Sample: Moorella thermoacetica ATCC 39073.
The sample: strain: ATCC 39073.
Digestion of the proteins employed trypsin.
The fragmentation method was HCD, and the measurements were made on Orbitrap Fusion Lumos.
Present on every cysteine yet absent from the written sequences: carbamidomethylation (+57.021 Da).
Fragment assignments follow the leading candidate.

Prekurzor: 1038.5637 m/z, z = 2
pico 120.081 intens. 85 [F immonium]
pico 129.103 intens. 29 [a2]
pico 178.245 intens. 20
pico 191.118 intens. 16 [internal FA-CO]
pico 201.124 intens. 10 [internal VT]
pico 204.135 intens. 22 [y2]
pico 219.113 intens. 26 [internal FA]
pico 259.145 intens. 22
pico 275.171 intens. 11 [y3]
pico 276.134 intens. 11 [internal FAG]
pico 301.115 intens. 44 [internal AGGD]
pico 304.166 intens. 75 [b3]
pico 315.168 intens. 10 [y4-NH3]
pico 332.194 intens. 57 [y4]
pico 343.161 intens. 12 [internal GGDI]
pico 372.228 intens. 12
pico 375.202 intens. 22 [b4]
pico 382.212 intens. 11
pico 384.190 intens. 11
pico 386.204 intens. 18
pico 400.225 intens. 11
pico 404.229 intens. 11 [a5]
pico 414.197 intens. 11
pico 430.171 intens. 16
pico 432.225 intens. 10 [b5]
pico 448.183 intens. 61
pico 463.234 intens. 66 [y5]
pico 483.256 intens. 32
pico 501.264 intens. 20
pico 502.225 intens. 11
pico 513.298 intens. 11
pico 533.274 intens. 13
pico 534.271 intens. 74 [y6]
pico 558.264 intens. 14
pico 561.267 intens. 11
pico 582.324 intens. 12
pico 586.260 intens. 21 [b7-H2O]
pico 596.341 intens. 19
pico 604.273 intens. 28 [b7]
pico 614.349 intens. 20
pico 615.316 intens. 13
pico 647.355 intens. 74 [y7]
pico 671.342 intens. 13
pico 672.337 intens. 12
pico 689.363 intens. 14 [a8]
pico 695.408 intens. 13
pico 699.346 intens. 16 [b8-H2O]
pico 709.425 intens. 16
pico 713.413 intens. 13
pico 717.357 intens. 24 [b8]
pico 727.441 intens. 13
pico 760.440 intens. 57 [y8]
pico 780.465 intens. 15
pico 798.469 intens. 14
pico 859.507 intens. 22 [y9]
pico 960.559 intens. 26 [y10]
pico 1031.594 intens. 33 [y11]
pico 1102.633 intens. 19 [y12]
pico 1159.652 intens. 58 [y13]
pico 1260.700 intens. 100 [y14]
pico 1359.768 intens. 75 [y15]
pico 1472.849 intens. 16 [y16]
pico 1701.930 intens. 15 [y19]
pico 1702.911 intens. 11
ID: GVFAGGDIVTGAATVILAMGAGK
Estimated confidence: 0.99
Next best: none
Modified residues: none; Monoisotopic mass: 2075.1085 Da; Error: +2.1 ppm; Share of listed intensity explained: 71%; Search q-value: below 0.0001; Precursor neutral mass: 2075.113 Da; Stretches of unproven order: G1-F3, G6-D7, G22-K23